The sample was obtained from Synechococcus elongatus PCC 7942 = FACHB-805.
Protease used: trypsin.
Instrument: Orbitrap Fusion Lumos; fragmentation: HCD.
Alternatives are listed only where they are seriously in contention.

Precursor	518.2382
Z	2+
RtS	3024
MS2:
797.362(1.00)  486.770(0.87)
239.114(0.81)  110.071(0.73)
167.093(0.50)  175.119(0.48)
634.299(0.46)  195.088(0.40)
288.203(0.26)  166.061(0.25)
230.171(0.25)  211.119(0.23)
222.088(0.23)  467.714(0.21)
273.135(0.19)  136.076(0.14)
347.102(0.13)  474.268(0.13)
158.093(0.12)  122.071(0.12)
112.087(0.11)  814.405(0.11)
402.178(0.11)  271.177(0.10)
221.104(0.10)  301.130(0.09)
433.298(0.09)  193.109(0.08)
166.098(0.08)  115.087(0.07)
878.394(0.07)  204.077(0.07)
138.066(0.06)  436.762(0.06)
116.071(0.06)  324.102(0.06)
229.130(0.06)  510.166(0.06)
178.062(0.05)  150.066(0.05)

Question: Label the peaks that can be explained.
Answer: 110.071 = imm H; 112.087 = imm R-NH3; 136.076 = imm Y; 158.093 = y_1-NH3; 175.119 = y_1; 211.119 = a_2; 221.104 = b_2-H2O; 239.114 = b_2; 271.177 = y_2-NH3; 273.135 = internal HY-CO; 288.203 = y_2; 301.130 = internal HY; 324.102 = internal YC(+57.02); 347.102 = internal C(+57.02)GE; 402.178 = b_3; 467.714 = y_7++; 474.268 = y_4; 510.166 = internal YC(+57.02)GE; 634.299 = y_5; 797.362 = y_6

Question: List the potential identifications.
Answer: THYC(+57.02)GELR
Reliability: 99%
Other candidates: none found

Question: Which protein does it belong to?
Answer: Aspartate--tRNA(Asp/Asn) ligase (aspS, Q31NM6), residues 3 to 10; number of other genes with the same peptide: 1.

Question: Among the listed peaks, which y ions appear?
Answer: y1, y2, y4, y5, y6 and y7.

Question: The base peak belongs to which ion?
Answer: The signal at m/z 797.362 corresponds to y_6, namely the last 6 residues (YCGELR), charge 1+.